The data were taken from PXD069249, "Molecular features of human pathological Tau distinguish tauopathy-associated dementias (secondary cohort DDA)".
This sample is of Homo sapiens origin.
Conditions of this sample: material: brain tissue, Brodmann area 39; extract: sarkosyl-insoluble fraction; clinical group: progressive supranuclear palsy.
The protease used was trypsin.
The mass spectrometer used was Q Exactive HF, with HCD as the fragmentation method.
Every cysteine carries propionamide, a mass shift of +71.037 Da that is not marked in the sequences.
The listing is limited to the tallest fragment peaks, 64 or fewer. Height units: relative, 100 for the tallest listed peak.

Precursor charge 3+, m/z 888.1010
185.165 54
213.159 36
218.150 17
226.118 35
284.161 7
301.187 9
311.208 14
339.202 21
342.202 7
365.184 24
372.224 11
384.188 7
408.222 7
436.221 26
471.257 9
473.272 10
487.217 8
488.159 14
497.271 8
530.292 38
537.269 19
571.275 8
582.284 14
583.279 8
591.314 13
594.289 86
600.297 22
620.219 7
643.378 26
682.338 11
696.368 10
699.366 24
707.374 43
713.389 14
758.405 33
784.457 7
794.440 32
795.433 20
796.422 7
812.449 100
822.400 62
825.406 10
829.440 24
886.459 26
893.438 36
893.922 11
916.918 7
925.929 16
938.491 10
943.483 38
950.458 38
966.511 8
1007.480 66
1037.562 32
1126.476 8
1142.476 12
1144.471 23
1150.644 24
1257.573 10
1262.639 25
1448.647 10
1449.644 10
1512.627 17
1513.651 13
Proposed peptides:
1. VLEDNKLPGAICSLTCGGADIGTAMA (good, 90%)
Mods: only the fixed ones | Theoretical neutral mass: 2661.2812 Da | Precursor error: -0.0 ppm | Share of listed intensity explained: 32% | Bonds covered: 8 of 25 | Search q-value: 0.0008 | Precursor neutral mass: 2661.281 Da | Residues the ladder does not order: V1-L2, D4-N5, P8-G9, C12-A26
Peaks accounted for:
1512.627  y15
213.159  b2
342.202  b3
571.275  b5
699.366  b6
812.449  b7
966.511  b9
1037.562  b10
1150.644  b11
682.338  b6-NH3
794.440  b7-H2O
795.433  b7-NH3
185.165  a2
784.457  a7
226.118  PGA internal
339.202  LPGA internal
471.257  DNKL internal
487.217  EDNK internal